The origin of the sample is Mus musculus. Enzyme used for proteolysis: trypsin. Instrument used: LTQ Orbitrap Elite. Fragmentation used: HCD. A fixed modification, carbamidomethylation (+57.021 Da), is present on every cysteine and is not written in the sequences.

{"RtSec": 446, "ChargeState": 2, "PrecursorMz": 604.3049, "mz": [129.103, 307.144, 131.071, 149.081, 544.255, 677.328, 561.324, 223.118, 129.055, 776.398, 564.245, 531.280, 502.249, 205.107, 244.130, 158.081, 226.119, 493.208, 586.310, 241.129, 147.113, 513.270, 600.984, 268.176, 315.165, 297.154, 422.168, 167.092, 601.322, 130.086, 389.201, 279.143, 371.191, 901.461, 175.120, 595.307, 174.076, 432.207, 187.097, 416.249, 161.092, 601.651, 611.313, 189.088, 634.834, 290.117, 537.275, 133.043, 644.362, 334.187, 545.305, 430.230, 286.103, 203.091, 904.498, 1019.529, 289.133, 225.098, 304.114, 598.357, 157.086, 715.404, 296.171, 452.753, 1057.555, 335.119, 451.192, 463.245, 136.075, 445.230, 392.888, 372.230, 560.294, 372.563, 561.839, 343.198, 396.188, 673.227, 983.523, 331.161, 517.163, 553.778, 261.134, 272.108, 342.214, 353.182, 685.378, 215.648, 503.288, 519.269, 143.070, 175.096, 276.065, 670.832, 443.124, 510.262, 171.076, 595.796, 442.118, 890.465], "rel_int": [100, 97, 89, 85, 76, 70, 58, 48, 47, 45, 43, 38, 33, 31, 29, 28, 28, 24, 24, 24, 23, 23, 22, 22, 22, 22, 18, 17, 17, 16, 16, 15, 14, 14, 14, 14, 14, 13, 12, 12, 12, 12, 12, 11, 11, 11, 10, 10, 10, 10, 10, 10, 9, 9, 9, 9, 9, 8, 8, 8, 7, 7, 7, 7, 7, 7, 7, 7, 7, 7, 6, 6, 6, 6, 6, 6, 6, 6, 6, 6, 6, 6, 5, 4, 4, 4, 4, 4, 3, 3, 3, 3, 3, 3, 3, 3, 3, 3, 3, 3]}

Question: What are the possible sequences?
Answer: TSDKVIAADCK (confident)

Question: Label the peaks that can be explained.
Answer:
147.113  y1
307.144  y2
422.168  y3
493.208  y4
564.245  y5
677.328  y6
776.398  y7
904.498  y8
452.753  y8 2+
1019.529  y9
510.262  y9 2+
553.778  y10 2+
189.088  b2
304.114  b3
432.207  b4
531.280  b5
644.362  b6
715.404  b7
901.461  b9
129.103  y1-H2O
130.086  y1-NH3
289.133  y2-H2O
290.117  y2-NH3
171.076  b2-H2O
286.103  b3-H2O
513.270  b5-H2O
161.092  a2
595.307  p-H2O 2+
595.796  p-NH3 2+
331.161  SDK internal
343.198  DKV internal
371.191  IAAD internal
430.230  SDKV internal
133.043  C(cam) immonium

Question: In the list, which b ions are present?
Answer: b2, b3, b4, b5, b6, b7 and b9.

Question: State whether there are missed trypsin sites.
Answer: Count: 1. Location: after K4.

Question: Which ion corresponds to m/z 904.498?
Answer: For m/z 904.498, the assignment is y8: the last 8 residues (KVIAADCK), charge 1+.

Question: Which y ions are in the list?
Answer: y1, y2, y3, y4, y5, y6, y7, y8, y9 and y10.